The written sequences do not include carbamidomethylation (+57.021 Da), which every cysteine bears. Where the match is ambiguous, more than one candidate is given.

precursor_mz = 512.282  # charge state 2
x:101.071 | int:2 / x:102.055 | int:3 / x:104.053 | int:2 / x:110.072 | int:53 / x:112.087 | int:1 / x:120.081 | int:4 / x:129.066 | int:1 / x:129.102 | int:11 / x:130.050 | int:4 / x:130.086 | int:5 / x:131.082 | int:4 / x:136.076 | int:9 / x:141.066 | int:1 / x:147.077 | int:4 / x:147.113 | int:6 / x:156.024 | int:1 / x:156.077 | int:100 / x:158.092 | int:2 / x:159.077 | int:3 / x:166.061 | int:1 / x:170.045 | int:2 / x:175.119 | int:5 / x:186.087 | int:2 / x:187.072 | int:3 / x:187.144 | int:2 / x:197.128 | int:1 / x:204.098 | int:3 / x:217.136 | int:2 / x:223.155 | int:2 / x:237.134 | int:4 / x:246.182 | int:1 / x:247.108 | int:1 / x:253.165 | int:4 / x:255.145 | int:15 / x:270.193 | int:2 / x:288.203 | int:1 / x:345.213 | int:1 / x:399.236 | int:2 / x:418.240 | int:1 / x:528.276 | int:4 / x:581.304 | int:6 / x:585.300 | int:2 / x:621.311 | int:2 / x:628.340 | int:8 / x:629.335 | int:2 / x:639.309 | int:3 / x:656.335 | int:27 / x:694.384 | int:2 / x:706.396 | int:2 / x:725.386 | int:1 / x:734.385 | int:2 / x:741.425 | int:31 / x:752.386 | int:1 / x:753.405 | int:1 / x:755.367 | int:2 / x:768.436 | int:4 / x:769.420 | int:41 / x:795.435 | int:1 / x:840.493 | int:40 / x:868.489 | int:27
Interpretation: LREEGAIVH (0.99)
Mods: none
Theoretical neutral mass: 1022.5509 Da
Termini: one end was not made by the enzyme
Ions assigned:
x:101.071 | int:2 | ann:int GA-CO / x:102.055 | int:3 | ann:immonium E / x:104.053 | int:2 | ann:? / x:110.072 | int:53 | ann:immonium H / x:112.087 | int:1 | ann:immonium R-NH3 / x:120.081 | int:4 | ann:? / x:129.066 | int:1 | ann:int GA / x:129.102 | int:11 | ann:? / x:130.050 | int:4 | ann:? / x:130.086 | int:5 | ann:? / x:131.082 | int:4 | ann:? / x:136.076 | int:9 | ann:? / x:141.066 | int:1 | ann:? / x:147.077 | int:4 | ann:? / x:147.113 | int:6 | ann:? / x:156.024 | int:1 | ann:? / x:156.077 | int:100 | ann:y1+ / x:158.092 | int:2 | ann:? / x:159.077 | int:3 | ann:int EG-CO / x:166.061 | int:1 | ann:? / x:170.045 | int:2 | ann:? / x:175.119 | int:5 | ann:? / x:186.087 | int:2 | ann:? / x:187.072 | int:3 | ann:int EG / x:187.144 | int:2 | ann:? / x:197.128 | int:1 | ann:? / x:204.098 | int:3 | ann:? / x:217.136 | int:2 | ann:? / x:223.155 | int:2 | ann:? / x:237.134 | int:4 | ann:y2-H2O+ / x:246.182 | int:1 | ann:? / x:247.108 | int:1 | ann:? / x:253.165 | int:4 | ann:b2-NH3+ / x:255.145 | int:15 | ann:y2+ / x:270.193 | int:2 | ann:b2+ / x:288.203 | int:1 | ann:? / x:345.213 | int:1 | ann:? / x:399.236 | int:2 | ann:b3+ / x:418.240 | int:1 | ann:? / x:528.276 | int:4 | ann:b4+ / x:581.304 | int:6 | ann:? / x:585.300 | int:2 | ann:b5+ / x:621.311 | int:2 | ann:? / x:628.340 | int:8 | ann:a6+ / x:629.335 | int:2 | ann:? / x:639.309 | int:3 | ann:b6-NH3+ / x:656.335 | int:27 | ann:b6+ / x:694.384 | int:2 | ann:? / x:706.396 | int:2 | ann:? / x:725.386 | int:1 | ann:? / x:734.385 | int:2 | ann:? / x:741.425 | int:31 | ann:a7+ / x:752.386 | int:1 | ann:? / x:753.405 | int:1 | ann:? / x:755.367 | int:2 | ann:? / x:768.436 | int:4 | ann:? / x:769.420 | int:41 | ann:b7+ / x:795.435 | int:1 | ann:? / x:840.493 | int:40 | ann:a8+ / x:868.489 | int:27 | ann:b8+

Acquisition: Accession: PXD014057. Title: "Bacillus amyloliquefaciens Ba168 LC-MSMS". Biological source: Bacillus amyloliquefaciens. Experimental condition: strain: Ba168 (CGMCC 6462); material: culture supernatant proteins; medium: inorganic nitrogen medium (glucose, ammonium sulfate); time: 72 h; extract: ammonium sulfate precipitate, tryptic digest. Proteolysis: trypsin. Mass spectrometer used: Q Exactive.